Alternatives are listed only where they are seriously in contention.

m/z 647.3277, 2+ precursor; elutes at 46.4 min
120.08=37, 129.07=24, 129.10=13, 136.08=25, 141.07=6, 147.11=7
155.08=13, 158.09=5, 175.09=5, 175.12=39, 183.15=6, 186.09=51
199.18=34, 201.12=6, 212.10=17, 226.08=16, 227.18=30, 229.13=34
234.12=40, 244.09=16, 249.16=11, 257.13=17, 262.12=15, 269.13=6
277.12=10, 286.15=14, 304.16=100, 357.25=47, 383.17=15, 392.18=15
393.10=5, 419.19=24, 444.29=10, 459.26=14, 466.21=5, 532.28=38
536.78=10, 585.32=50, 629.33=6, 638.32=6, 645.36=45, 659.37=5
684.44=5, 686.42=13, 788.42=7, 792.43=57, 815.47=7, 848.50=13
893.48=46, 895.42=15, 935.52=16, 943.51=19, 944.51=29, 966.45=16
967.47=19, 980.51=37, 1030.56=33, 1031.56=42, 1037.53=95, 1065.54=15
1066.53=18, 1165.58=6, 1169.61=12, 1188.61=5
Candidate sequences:
1) GAGAGSTFIIDER 0.99
Modifications: none
Monoisotopic mass: 1292.6361 Da
Bonds covered: 11 of 12
From protein: Cadherin-19 (CDH19, Q9H159)
Position in protein: 83-95
Organism: Homo sapiens
Observed mass: 1292.641 Da
Residues whose order the peaks leave open: G1-A2
What each peak is:
120.08  immonium F
129.07  b(2)
158.09  a(3)
175.12  y(1)
186.09  b(3)
199.18  int II-CO
227.18  int II
229.13  a(4)
257.13  b(4)
286.15  y(2)-H2O
304.16  y(2)
383.17  b(6)-H2O
419.19  y(3)
532.28  y(4)
638.32  parent-H2O^2
645.36  y(5)
792.43  y(6)
893.48  y(7)
980.51  y(8)
1037.53  y(9)
1165.58  y(11)

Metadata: In terms of species, the sample is from Homo sapiens. Precursor fragmentation: HCD.